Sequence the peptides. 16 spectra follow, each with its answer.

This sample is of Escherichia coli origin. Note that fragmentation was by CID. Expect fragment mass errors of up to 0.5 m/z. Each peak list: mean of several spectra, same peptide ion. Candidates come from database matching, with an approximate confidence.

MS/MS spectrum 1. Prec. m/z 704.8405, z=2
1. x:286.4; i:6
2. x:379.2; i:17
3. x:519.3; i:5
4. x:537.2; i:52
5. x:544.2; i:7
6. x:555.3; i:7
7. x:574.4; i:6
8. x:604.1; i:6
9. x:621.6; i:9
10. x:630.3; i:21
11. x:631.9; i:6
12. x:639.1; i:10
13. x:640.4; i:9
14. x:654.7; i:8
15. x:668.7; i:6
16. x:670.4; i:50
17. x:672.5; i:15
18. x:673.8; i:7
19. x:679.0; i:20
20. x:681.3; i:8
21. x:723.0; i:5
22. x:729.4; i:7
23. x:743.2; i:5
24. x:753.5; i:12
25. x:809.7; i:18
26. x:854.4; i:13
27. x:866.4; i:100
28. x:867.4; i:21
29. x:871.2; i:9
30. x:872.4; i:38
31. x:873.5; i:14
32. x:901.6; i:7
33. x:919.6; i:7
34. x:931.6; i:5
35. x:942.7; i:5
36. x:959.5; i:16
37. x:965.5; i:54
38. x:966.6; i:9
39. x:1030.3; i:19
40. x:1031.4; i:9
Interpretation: DSGIAVDLTSAGM[+15.9949]R (0.90)
Marked peaks: {"y3": 379.2, "y5": 537.2, "a7": 630.3, "b9-H2O": 854.4, "y8": 866.4, "y8 isotope": 867.4, "b9": 872.4, "b9 isotope": 873.5, "b10": 959.5, "y9": 965.5, "y9 isotope": 966.6}

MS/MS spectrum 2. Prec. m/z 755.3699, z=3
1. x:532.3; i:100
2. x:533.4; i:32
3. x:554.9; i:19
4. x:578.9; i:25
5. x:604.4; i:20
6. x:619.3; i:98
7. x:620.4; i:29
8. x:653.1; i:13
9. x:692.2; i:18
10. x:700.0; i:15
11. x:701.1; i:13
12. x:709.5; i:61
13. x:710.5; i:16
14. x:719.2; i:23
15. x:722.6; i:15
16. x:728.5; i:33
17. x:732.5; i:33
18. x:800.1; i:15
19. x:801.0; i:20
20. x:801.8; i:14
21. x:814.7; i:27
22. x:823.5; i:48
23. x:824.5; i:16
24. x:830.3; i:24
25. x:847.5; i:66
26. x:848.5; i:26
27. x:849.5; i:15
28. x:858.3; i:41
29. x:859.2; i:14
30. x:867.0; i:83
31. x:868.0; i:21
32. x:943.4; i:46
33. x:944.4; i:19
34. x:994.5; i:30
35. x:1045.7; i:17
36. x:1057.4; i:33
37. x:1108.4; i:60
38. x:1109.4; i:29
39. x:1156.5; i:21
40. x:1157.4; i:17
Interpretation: GC[+57.0215]SFHGLALNVNM[+15.9949]DLSPFLR (0.99)
Marked peaks: {"y4": 532.3, "y4 isotope": 533.4, "y9^2+": 554.9, "b11^2+": 578.9, "y10^2+": 604.4, "y5": 619.3, "y5 isotope": 620.4, "b13^2+": 709.5, "y6": 732.5, "y14-H2O^2+": 801.0, "b15^2+": 823.5, "b8": 830.3, "y7": 847.5, "y7 isotope": 848.5, "b16^2+": 867.0, "b9": 943.4, "b9 isotope": 944.4, "y8": 994.5, "b19^2+": 1045.7, "b10": 1057.4, "y9": 1108.4, "y9 isotope": 1109.4, "b11": 1156.5, "b11 isotope": 1157.4}

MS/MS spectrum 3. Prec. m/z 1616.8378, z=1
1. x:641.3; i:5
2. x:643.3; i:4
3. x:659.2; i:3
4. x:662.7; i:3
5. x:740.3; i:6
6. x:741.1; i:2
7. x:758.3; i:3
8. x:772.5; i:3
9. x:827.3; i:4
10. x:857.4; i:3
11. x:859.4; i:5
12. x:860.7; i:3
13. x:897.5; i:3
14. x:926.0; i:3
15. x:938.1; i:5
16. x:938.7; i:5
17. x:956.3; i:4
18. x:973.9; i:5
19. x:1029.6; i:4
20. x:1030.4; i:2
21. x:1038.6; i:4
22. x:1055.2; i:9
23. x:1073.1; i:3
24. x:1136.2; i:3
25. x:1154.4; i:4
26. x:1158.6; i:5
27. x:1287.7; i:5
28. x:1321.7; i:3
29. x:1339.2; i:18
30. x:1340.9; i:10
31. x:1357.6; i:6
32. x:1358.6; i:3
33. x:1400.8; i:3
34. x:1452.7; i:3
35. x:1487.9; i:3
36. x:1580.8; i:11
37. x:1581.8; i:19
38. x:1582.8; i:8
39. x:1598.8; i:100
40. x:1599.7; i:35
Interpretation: ESIEEAVSEVVNALK (0.99)
Marked peaks: {"b7-H2O": 740.3, "b8-H2O": 827.3, "y10": 1029.6, "y10 isotope": 1030.4, "y11": 1158.6, "b14-H2O": 1452.7, "parent-H2O": 1598.8}

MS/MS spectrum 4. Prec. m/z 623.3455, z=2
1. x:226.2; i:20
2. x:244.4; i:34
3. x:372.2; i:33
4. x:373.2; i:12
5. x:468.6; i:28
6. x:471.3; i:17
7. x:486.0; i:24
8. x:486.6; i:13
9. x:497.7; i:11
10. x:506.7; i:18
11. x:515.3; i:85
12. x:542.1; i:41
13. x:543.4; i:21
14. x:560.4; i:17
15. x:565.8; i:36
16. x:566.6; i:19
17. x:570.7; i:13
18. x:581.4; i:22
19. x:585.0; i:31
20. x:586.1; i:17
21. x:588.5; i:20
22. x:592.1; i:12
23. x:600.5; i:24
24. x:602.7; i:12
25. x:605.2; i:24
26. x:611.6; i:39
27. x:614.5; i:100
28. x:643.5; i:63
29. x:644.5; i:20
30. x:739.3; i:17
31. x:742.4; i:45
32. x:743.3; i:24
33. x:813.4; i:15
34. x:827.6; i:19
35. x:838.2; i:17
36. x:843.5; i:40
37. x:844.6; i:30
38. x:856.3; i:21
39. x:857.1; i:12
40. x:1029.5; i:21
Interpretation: DTWTVTAVKPK (0.99)
Marked peaks: {"y2-H2O": 226.2, "y2": 244.4, "y3": 372.2, "y3 isotope": 373.2, "y4": 471.3, "b4-H2O": 486.0, "y9^2+": 515.3, "y5": 542.1, "y10^2+": 565.8, "parent-H2O^2+": 614.5, "y6": 643.5, "y6 isotope": 644.5, "y7": 742.4, "y7 isotope": 743.3, "y8": 843.5, "b8-H2O": 856.3, "y9": 1029.5}

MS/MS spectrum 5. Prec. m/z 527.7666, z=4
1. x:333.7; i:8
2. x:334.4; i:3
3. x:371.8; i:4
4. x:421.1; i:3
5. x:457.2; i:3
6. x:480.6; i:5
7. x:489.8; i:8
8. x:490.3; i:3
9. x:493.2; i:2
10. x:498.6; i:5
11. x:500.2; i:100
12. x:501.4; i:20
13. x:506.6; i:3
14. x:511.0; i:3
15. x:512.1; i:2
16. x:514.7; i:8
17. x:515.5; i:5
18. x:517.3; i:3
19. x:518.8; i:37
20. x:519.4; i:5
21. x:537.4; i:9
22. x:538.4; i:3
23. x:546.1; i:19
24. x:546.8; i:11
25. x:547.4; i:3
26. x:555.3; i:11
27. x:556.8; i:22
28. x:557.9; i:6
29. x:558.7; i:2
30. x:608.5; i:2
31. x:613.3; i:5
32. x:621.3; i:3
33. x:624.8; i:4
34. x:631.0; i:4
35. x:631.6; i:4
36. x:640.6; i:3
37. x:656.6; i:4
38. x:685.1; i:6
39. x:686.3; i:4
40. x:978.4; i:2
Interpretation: AQATGFYGSLLPSPDVHGYK (0.90)
Marked peaks: {"b10-H2O^2+": 489.8, "y9^2+": 500.2, "b11-H2O^2+": 546.1, "b11^2+": 555.3, "y10^2+": 556.8}

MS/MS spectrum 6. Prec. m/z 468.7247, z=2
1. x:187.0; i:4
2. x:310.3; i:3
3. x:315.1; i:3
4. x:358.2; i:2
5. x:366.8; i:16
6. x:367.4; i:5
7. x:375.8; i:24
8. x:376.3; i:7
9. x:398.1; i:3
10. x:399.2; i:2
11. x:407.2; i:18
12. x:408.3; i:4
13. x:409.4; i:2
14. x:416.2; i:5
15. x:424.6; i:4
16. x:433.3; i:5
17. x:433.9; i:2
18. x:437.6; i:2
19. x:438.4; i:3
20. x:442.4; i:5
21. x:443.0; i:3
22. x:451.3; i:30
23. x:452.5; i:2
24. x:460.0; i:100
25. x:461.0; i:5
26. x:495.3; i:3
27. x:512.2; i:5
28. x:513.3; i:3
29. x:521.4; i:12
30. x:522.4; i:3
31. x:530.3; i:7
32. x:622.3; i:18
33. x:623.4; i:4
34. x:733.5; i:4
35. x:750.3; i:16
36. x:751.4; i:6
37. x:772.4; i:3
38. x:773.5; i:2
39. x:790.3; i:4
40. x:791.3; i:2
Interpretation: ADQTNPYK (0.99)
Marked peaks: {"b2": 187.0, "y2": 310.3, "b3": 315.1, "y6-H2O^2+": 366.8, "y6^2+": 375.8, "b4-H2O": 398.1, "y3": 407.2, "y3 isotope": 408.3, "b4": 416.2, "y7^2+": 433.3, "parent-H2O^2+": 460.0, "b5-H2O": 512.2, "y4": 521.4, "y4 isotope": 522.4, "b5": 530.3, "y5": 622.3, "y5 isotope": 623.4, "y6": 750.3, "y6 isotope": 751.4, "b7-H2O": 772.4, "b7": 790.3, "b7 isotope": 791.3}

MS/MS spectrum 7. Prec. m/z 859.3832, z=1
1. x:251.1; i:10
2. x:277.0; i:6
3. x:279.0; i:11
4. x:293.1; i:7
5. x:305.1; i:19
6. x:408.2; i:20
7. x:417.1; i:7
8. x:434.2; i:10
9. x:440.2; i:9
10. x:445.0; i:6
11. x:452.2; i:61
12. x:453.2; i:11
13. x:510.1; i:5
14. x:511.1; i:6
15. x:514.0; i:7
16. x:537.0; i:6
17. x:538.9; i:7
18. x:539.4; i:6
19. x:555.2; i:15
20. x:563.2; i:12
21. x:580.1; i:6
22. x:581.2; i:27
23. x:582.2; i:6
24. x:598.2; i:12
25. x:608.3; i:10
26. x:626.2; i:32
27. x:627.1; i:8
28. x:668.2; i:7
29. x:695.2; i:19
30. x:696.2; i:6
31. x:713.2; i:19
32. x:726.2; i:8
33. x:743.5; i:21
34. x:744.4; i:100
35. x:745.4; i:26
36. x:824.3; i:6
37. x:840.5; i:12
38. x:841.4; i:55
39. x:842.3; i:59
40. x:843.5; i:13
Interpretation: DYEFASK (0.99)
Marked peaks: {"a2": 251.1, "b2": 279.0, "y3": 305.1, "y4-H2O": 434.2, "y4": 452.2, "y4 isotope": 453.2, "b4": 555.2, "y5-H2O": 563.2, "y5": 581.2, "y5 isotope": 582.2, "a5": 598.2, "b5-H2O": 608.3, "b5": 626.2, "b5 isotope": 627.1, "b6-H2O": 695.2, "b6-H2O isotope": 696.2, "b6": 713.2, "y6": 744.4, "y6 isotope": 745.4, "parent-H2O": 841.4, "parent-NH3": 842.3}

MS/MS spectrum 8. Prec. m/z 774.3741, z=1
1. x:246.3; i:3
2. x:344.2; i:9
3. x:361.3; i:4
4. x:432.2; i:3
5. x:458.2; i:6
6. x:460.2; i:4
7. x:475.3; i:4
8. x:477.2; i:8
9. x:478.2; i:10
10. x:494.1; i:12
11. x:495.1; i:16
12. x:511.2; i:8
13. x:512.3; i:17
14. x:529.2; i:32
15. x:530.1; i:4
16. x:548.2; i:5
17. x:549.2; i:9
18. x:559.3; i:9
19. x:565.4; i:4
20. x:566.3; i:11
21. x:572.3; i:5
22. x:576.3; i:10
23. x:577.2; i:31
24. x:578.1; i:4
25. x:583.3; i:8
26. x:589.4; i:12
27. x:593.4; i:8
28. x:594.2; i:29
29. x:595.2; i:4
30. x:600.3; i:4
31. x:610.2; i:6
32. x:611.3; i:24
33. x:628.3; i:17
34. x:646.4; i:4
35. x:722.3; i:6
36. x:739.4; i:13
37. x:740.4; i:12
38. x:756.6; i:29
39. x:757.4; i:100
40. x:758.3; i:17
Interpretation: ANNNDVK (0.99)
Marked peaks: {"y3-NH3": 344.2, "y4": 475.3, "b5-H2O": 511.2, "b5": 529.2, "b5 isotope": 530.1, "y5": 589.4, "b6": 628.3, "parent-NH3": 757.4}

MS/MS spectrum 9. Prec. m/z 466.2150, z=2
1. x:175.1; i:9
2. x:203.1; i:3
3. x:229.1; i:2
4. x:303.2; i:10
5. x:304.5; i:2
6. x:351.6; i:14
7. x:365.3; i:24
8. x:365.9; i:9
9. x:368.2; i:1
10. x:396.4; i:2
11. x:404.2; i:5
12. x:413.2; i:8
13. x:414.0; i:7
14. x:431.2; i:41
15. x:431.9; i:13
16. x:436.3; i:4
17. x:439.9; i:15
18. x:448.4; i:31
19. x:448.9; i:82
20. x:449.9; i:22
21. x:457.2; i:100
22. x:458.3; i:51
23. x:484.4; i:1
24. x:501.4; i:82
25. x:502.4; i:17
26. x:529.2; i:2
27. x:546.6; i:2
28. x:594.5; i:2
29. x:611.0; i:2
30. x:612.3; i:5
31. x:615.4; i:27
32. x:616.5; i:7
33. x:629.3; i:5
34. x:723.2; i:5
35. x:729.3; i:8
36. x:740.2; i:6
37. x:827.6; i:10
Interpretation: DSNNPTQR (0.99)
Marked peaks: {"a2 or y1": 175.1, "b2": 203.1, "y2": 303.2, "y6^2+": 365.3, "y3": 404.2, "b4-H2O": 413.2, "b4": 431.2, "parent-H2O^2+": 457.2, "y4": 501.4, "y4 isotope": 502.4, "b6-NH3": 612.3, "y5": 615.4, "y5 isotope": 616.5, "b6": 629.3, "y6": 729.3}

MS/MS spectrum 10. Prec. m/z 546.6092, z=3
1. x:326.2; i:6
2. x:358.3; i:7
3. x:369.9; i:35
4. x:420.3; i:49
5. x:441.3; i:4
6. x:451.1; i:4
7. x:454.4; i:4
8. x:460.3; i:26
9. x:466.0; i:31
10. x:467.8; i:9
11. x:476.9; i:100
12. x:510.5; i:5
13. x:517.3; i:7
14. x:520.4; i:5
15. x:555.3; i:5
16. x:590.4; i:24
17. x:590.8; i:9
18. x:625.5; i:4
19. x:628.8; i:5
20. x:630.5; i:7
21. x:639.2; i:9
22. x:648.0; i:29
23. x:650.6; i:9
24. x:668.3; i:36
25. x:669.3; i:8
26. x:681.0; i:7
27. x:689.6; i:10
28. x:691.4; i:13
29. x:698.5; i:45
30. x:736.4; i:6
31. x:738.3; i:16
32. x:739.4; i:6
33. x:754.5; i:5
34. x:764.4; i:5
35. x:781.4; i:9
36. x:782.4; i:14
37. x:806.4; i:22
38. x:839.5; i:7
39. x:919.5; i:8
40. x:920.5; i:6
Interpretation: ELTDNIITPAEHER (0.99)
Marked peaks: {"b3-H2O": 326.2, "y6^2+": 369.9, "y7^2+": 420.3, "y12^3+": 466.0, "y8-H2O^2+": 467.8, "y8^2+": 476.9, "b5-H2O": 555.3, "y10^2+ or b11-H2O^2+": 590.4, "y11^2+": 648.0, "b12^2+ or b6-H2O": 668.3, "y12-H2O^2+": 689.6, "y12^2+": 698.5, "y6": 738.3, "y6 isotope": 739.4, "b7-H2O": 781.4, "b7-NH3": 782.4, "y7": 839.5}

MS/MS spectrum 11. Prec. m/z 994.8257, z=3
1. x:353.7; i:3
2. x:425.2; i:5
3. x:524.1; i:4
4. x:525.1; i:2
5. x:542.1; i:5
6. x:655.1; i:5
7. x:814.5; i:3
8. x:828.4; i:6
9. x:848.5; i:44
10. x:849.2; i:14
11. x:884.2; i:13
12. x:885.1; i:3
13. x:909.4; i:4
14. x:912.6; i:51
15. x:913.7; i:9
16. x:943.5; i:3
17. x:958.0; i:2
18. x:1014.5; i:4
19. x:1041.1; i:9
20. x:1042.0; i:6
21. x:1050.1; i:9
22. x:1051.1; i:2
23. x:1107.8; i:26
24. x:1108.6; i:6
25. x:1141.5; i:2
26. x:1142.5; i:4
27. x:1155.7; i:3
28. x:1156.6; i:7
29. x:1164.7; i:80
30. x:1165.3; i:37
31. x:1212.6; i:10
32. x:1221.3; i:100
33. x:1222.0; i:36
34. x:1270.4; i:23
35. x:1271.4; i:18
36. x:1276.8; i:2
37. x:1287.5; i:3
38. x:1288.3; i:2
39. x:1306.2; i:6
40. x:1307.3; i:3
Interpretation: EELAVINDQFGAPTGAELLADC[+57.0215]TAHAIR (0.90)
Marked peaks: {"b5-H2O": 524.1, "b5": 542.1, "b6": 655.1, "y23^3+": 814.5, "y7": 828.4, "y16^2+": 848.5, "b8": 884.2, "b8 isotope": 885.1, "y18^2+": 912.6, "y9": 1014.5, "y20-H2O^2+": 1041.1, "y20^2+": 1050.1, "y21^2+": 1107.8, "b10-H2O": 1141.5, "b10-NH3": 1142.5, "y22^2+": 1164.7, "y23^2+": 1221.3, "y24^2+ or b12-NH3": 1270.4, "b12": 1287.5, "b12 isotope": 1288.3, "y25^2+": 1306.2}

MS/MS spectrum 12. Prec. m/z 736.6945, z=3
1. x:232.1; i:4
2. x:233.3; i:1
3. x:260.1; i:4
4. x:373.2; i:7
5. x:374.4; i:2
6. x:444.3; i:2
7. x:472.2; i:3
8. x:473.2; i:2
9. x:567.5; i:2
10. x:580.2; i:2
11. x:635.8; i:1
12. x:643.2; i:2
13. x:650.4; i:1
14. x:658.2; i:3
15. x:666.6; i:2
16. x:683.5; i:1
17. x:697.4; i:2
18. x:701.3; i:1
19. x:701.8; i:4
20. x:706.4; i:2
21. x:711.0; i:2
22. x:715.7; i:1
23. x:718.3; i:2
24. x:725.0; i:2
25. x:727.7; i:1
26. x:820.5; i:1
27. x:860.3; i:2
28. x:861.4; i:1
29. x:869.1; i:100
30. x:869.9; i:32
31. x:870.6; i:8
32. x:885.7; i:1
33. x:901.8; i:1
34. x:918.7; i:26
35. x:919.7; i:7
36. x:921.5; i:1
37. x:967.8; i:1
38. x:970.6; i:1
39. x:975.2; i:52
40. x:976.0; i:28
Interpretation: C[+57.0215]VIVPNDQMETPHYHVLR (0.90)
Marked peaks: {"a2": 232.1, "b2": 260.1, "b3": 373.2, "b3 isotope": 374.4, "a4": 444.3, "b4": 472.2, "y14^2+": 869.1, "y15^2+": 918.7, "y16^2+": 975.2}

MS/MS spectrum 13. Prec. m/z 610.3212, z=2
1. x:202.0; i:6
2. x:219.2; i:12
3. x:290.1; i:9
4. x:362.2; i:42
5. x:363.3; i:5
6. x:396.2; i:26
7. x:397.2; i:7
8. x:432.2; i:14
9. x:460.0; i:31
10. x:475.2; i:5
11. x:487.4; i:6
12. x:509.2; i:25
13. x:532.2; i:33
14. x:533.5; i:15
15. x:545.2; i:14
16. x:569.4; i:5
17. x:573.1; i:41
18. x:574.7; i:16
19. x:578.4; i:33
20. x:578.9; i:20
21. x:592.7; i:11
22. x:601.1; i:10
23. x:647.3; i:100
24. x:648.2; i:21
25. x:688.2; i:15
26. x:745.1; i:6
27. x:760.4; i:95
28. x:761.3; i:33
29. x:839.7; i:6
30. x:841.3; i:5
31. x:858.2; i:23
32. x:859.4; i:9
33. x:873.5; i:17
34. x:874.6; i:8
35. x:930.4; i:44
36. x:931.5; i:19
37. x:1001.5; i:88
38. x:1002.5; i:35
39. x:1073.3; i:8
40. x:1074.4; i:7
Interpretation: AM[+15.9949]AGLIDGISQK (0.99)
Marked peaks: {"b2-NH3": 202.0, "b2": 219.2, "b3": 290.1, "y3": 362.2, "y3 isotope": 363.3, "a5": 432.2, "b5": 460.0, "y4": 475.2, "y5": 532.2, "a6": 545.2, "b6": 573.1, "y11^2+": 574.7, "parent-H2O^2+": 601.1, "y6": 647.3, "y6 isotope": 648.2, "b7": 688.2, "b8": 745.1, "y7": 760.4, "y7 isotope": 761.3, "b9-NH3": 841.3, "b9": 858.2, "y8": 873.5, "y8 isotope": 874.6, "y9": 930.4, "y9 isotope": 931.5, "y10": 1001.5, "y10 isotope": 1002.5, "b11": 1073.3, "b11 isotope": 1074.4}

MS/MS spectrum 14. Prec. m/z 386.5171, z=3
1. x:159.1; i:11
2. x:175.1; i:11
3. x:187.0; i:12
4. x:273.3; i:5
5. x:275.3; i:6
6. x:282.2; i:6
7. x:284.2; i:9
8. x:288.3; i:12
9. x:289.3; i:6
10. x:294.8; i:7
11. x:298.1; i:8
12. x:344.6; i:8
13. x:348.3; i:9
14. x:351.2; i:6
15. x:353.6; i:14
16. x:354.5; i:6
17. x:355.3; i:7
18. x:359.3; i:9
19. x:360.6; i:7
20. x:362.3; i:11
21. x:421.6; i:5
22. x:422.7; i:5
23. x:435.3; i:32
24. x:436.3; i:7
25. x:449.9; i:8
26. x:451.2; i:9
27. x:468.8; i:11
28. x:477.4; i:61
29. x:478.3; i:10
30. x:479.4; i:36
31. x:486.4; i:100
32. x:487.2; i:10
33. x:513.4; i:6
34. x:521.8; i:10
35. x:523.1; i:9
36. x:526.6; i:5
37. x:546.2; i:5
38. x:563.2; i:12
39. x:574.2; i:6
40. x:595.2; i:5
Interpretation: DAEHAAQM[+15.9949]LR (0.99)
Marked peaks: {"a2": 159.1, "y1": 175.1, "b2": 187.0, "y2": 288.3, "b6^2+ or b3-H2O": 298.1, "y9^3+": 348.3, "b7^2+": 362.3, "y3": 435.3, "y3 isotope": 436.3, "y8-H2O^2+": 477.4, "y8^2+": 486.4, "y9^2+": 521.8, "y4": 563.2, "b6": 595.2}

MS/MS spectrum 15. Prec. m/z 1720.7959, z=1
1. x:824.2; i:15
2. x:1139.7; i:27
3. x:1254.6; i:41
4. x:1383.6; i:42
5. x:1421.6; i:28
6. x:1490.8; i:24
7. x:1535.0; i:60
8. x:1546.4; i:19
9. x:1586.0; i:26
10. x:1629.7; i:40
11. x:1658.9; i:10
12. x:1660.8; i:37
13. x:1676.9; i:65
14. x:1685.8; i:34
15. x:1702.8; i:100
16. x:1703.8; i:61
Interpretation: GELHC[+57.0215]VGATTLDEYR (0.99)
Marked peaks: {"b8": 824.2, "b11": 1139.7, "b12": 1254.6, "b13": 1383.6, "y12": 1421.6, "y13": 1535.0, "b14": 1546.4, "parent-H2O": 1702.8}

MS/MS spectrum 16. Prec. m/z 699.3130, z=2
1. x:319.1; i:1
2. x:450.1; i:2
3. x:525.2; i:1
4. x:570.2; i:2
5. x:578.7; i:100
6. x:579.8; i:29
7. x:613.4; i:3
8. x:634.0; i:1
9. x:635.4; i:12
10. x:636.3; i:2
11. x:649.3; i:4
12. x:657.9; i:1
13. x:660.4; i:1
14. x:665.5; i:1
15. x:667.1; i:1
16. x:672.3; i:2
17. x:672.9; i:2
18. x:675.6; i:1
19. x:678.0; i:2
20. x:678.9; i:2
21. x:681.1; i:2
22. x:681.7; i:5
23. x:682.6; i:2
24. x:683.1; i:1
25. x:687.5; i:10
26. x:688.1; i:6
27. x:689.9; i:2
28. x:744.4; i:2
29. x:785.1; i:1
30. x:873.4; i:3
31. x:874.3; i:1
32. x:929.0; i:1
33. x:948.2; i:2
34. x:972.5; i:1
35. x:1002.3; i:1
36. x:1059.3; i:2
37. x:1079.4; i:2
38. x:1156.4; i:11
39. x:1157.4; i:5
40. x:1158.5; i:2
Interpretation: GALPGEEMYMSGR (0.99)
Marked peaks: {"y4": 450.1, "y10^2+": 578.7, "y5": 613.4, "y11^2+": 635.4, "y7": 873.4, "y7 isotope": 874.3, "b9": 948.2, "b10": 1079.4, "y10": 1156.4, "y10 isotope": 1157.4}